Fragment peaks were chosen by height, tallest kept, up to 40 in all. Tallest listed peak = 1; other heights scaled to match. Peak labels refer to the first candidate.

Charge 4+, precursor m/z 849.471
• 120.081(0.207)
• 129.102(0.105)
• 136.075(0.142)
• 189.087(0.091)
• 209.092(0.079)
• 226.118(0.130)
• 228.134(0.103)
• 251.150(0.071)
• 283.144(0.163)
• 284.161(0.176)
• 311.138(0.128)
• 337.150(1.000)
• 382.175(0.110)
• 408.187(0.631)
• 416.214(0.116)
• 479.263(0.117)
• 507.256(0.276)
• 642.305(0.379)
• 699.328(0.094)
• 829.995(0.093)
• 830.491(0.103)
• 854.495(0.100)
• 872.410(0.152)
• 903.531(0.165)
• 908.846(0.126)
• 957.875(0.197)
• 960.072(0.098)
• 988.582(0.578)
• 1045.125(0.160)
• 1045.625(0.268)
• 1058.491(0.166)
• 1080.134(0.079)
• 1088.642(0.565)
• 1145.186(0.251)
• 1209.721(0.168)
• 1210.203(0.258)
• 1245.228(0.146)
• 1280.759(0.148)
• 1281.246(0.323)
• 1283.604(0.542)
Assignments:
120.081 → imm(F)
129.102 → y1-H2O
136.075 → imm(Y)
209.092 → b2-H2O
226.118 → int PQ
251.150 → int LH
283.144 → int FY-CO
311.138 → int FY
337.150 → b3-H2O
382.175 → int FYA
408.187 → b4-H2O
507.256 → b5-H2O
829.995 → y13²⁺
830.491 → y21³⁺
903.531 → y14²⁺
960.072 → y15²⁺
988.582 → y16²⁺
1045.125 → y17²⁺
1045.625 → y17²⁺+i
1080.134 → y18-NH3²⁺
1088.642 → y18²⁺
1145.186 → y19²⁺
1245.228 → y21²⁺
Proposed peptide: EPQAVFYAAEISIGLFFLHKRGIIYRDLK
Assignment confidence: 90%
Calculated monoisotopic mass: 3393.8602 Da; Intensity explained: 63%; From protein: Protein kinase C alpha type (PRKCA, P17252); Species: Homo sapiens; Order taken from the database: E1-A8, A9-E10, F17-K29

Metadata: The sample material stems from Homo sapiens. The protease used was trypsin. Fragmented using HCD.